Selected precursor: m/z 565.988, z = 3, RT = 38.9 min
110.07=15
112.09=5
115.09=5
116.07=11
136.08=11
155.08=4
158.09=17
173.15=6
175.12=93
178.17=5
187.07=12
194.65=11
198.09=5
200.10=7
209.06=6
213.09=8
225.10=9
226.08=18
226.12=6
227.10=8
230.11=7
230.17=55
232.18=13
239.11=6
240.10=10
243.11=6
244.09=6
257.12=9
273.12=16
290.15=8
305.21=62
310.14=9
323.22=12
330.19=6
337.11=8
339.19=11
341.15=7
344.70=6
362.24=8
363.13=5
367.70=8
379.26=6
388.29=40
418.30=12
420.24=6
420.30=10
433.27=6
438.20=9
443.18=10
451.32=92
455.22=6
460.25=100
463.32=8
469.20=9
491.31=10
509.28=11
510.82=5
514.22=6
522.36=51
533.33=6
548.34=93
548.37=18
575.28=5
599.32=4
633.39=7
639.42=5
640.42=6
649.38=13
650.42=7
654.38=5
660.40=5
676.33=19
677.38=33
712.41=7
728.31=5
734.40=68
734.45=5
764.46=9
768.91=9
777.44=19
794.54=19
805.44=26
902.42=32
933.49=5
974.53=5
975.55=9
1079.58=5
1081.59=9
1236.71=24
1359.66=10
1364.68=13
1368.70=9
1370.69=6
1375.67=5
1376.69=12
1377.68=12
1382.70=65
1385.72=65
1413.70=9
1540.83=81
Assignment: [+304.2071]-GK[+304.2071]PETDAVDR (very high)
PTMs: a TMTpro tag on the N-terminus and a TMTpro tag on K2
Chemical formula: C60[13C]14H124N16[15N]4O24
Monoisotopic mass: 1694.9448 Da
Organism: Mus musculus
Neutral mass: 1694.942 Da
Stretches of unproven order: P3-E4
Annotated peaks: 175.12: y1 +R, 290.15: y2 +D, 460.25: y4 +AV, 575.28: y5 +D, 676.33: y6 +T, 902.42: y8 +PE, 362.24: b1 +[+304.2071]-G, 794.54: b2 +K[+304.2071], 510.82: b4(2+) +PE, 1236.71: b6 +TD, 654.38: b7(2+) +A, 158.09: y1-NH3, 273.12: y2-NH3, 443.18: internal PETD, 514.22: internal PETDA, 112.09: Imm-R-NH3, 305.21: intact tag

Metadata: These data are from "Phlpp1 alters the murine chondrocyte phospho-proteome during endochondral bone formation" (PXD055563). Origin (species): Mus musculus. Sample details: material: chondrocytes; extract: total protein (unenriched); fraction: 12. Peptides were generated by digestion with trypsin. Analysis was carried out on Orbitrap Fusion Lumos.